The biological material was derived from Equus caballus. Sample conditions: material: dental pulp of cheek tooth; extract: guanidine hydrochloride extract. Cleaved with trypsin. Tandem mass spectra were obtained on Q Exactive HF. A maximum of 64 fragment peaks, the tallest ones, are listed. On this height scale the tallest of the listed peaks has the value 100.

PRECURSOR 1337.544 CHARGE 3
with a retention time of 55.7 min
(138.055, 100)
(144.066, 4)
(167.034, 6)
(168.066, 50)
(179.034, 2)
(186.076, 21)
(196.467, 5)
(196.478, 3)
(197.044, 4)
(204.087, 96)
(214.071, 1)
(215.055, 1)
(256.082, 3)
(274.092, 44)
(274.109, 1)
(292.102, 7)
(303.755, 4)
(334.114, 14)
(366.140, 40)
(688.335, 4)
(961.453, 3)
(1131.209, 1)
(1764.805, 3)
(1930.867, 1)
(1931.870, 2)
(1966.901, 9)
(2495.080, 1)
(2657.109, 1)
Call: not identified
Precursor neutral mass: 4009.610 Da